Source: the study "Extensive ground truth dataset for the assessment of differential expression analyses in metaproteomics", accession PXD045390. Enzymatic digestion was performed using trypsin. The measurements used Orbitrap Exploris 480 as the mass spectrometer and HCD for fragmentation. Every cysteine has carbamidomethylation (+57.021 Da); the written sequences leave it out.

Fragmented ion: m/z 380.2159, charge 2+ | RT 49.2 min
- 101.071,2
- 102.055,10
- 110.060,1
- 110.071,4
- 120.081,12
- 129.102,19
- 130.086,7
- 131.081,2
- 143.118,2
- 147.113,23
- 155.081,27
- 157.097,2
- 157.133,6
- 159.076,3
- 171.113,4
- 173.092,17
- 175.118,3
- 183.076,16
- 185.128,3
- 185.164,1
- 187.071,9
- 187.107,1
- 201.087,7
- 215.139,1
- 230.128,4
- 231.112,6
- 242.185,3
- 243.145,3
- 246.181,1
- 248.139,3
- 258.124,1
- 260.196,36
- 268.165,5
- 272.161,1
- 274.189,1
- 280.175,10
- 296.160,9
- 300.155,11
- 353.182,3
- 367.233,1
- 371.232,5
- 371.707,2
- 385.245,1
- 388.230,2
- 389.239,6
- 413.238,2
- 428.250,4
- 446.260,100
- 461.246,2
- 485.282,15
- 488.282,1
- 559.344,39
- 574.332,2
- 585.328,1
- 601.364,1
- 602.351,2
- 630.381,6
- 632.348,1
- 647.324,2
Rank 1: EALGELK (99%)
Modifications: none
Elemental formula: C33H58N8O12
Precursor error: -0.2 ppm
Intensity explained: 76%
Bond coverage: 6 of 6
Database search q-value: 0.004
Precursor neutral mass: 758.417 Da
Order not fixed by the main ion series: none
Peaks accounted for: 446.260 is y4, 559.344 is y5, 260.196 is y2, 147.113 is y1, 129.102 is y1-H2O, 173.092 is a2, 183.076 is b2-H2O, 300.155 is internal LGE, 280.175 is y5^2, 102.055 is a1, 187.071 is internal GE, 296.160 is b3-H2O, 201.087 is b2, 130.086 is y1-NH3, 157.133 is internal AL-CO, 389.239 is y3, 630.381 is y6, 371.232 is y3-H2O, 171.113 is internal LG, 428.250 is y4-H2O, 353.182 is b4-H2O, 159.076 is internal GE-CO, 242.185 is y2-H2O, 185.128 is internal AL, 413.238 is internal LGEL, 143.118 is internal LG-CO